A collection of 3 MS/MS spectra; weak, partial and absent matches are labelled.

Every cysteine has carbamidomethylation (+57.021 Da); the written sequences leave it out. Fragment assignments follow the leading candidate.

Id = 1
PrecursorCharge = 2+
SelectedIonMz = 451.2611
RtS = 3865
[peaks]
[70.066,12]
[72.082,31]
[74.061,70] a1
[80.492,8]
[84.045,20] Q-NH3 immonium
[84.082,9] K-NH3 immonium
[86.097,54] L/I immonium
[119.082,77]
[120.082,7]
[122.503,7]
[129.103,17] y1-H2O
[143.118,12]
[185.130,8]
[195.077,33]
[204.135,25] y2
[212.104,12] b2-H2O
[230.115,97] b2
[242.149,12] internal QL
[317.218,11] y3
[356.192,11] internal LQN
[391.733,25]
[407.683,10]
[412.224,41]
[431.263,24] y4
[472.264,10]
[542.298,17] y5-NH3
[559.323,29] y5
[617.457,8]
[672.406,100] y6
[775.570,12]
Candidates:
#1 TQLQNLGK - 99%
Formula: C38H68N12O13; Residues whose order the peaks leave open: T1-Q2, G7-K8

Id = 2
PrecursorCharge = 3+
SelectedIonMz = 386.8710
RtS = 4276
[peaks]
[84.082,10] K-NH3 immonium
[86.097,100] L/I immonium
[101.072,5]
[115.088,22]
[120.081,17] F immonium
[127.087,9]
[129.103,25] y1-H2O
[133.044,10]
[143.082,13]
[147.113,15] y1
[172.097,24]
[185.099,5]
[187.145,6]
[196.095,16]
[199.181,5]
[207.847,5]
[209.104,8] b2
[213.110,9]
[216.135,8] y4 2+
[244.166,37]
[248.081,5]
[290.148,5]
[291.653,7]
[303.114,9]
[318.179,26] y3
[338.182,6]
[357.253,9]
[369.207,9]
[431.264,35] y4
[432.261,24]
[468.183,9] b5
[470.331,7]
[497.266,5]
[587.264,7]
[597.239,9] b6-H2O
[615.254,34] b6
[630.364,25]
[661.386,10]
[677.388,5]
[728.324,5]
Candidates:
#1 AHSGDFIIGNK - 99%
Formula: C51H79N15O16; Residues whose order the peaks leave open: A1-H2, S3-D5, G9-N10

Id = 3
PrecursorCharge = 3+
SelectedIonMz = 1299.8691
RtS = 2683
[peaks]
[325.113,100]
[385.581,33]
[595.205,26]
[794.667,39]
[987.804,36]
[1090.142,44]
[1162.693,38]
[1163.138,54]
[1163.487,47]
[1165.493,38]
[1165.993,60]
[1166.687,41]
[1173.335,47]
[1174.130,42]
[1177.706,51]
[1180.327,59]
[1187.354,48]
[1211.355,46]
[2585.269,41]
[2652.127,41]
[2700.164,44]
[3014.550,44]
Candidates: unassigned

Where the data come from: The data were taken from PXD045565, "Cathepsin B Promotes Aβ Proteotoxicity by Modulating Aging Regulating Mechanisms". Sample: Caenorhabditis elegans. The study asks how the cathepsin B CPR-6 affects amyloid-beta and polyQ proteotoxicity in C. elegans. Active cathepsins in worm protein extracts (L4 larvae and day 5 adults) were labelled with an activity-based probe, immunoprecipitated and identified by LC-MS/MS from gel bands. Cleaved with trypsin. Fragmentation was carried out by HCD, with Q Exactive as the instrument.